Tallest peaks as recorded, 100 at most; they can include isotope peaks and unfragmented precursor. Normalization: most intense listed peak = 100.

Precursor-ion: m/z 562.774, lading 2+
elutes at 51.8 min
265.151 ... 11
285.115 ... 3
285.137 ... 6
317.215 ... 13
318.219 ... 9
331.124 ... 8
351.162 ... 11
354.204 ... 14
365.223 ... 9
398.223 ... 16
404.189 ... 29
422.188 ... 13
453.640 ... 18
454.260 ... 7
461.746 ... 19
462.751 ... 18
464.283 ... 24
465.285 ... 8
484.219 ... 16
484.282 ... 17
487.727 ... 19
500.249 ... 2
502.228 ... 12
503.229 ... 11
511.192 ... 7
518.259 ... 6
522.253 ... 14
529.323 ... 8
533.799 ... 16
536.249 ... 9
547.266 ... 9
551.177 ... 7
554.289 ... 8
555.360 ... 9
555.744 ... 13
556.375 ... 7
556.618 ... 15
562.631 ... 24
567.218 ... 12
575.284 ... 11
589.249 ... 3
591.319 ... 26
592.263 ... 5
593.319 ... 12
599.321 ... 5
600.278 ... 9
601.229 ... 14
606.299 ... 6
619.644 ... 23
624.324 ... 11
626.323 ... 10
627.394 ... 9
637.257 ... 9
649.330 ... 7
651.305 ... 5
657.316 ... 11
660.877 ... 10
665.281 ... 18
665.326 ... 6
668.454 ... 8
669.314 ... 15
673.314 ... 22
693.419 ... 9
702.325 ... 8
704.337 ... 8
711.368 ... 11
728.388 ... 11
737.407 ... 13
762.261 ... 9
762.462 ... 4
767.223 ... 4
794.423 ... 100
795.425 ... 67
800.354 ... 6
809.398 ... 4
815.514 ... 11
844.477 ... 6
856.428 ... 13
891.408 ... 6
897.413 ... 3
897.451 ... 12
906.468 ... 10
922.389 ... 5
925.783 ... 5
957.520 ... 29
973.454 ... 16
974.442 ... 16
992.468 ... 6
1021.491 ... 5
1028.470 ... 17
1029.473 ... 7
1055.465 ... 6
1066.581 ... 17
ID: DSQGLC[Carbamidomethyl]FIGK
Estimated confidence: firm, 99%
Next best: none in contention
PTMs: carbamidomethylation on C6; Intensity explained: 23%; Order not fixed by the main ion series: D1-S2, I8-K10
Identified fragments:
- 317.22: y_3
- 331.12: b_3
- 461.75: y_8++
- 464.28: y_4
- 465.29: y_4 isotope
- 624.32: y_5
- 737.41: y_6
- 794.42: y_7
- 795.43: y_7 isotope
- 992.47: y_9-NH3

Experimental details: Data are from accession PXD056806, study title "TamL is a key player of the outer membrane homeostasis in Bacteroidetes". The sample originates from Flavobacterium johnsoniae. The sample: medium: CYE medium. Proteolysis: trypsin. Acquisition was done on timsTOF Pro.